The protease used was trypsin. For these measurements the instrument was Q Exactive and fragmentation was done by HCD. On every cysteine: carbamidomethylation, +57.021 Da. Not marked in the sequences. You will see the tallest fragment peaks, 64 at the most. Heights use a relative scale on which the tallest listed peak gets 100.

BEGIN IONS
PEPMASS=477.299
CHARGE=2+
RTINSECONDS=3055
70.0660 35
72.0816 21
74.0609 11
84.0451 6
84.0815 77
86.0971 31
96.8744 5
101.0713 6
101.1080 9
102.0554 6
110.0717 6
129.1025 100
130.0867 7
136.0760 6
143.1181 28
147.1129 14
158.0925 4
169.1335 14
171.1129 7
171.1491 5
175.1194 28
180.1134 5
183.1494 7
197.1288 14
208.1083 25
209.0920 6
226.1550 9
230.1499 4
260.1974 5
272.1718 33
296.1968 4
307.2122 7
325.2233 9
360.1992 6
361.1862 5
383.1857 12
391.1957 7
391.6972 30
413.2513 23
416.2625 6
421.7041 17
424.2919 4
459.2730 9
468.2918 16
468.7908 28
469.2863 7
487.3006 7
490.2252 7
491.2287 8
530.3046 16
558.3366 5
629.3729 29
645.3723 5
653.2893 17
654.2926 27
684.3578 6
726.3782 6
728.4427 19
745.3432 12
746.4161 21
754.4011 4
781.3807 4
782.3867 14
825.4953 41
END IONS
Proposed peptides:
* KPVVAVGQR (0.99)
Modifications: none
Molecular formula: C42H76N14O11
Calculated mass: 952.5818 Da
Cleavages seen: 6 of 8
Measured neutral mass: 952.583 Da
Peptide ends: one end was not made by the enzyme
Order not fixed by the main ion series: A5-V6, G7-Q8
Fragment assignments:
175.1194: y(1)
360.1992: y(3)
530.3046: y(5)
629.3729: y(6)
728.4427: y(7)
825.4953: y(8)
413.2513: y(8)(2+)
226.1550: b(2)
325.2233: b(3)
424.2919: b(4)
158.0925: y(1)-NH3
307.2122: b(3)-H2O
101.1080: a(1)
468.2918: precursor-H2O(2+)
296.1968: internal PVV
70.0660: imm(P)
72.0816: imm(V)
84.0451: imm(Q-NH3)
84.0815: imm(K-NH3)
101.0713: imm(Q)